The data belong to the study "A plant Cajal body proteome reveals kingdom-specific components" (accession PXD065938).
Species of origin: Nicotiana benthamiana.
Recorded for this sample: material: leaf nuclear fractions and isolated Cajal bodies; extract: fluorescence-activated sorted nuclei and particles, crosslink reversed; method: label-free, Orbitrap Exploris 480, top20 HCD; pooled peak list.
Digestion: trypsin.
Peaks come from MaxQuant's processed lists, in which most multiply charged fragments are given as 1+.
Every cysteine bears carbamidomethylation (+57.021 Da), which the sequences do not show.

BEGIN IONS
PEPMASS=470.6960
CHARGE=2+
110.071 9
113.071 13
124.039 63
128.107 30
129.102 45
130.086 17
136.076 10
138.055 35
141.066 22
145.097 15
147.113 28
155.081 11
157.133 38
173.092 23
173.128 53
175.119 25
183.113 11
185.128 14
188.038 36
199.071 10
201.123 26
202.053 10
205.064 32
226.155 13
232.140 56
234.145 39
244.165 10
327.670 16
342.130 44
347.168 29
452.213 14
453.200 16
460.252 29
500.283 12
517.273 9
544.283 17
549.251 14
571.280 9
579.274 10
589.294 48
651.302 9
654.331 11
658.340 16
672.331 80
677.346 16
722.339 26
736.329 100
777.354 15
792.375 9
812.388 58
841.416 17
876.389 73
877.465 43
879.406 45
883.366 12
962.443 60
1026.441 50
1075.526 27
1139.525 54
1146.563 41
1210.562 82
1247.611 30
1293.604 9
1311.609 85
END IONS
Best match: GM[Oxidation]M[Oxidation]EIDGR - 0.99
Modifications: oxidation on M2 and oxidation on M3 | Chemical formula: C35H61N11O15S2 | Calculated mass: 939.3790 Da | Matched intensity: 23% | Bond coverage: 7 of 7 | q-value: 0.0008
Annotation: 175.119 is y1+, 232.140 is y2+, 347.168 is y3+, 460.252 is y4+, 589.294 is y5+, 736.329 is y6+, 883.366 is y7+, 205.064 is b2+, 571.280 is y5-H2O+, 672.331 is y6-CH4SO+, 141.066 is b2-CH4SO+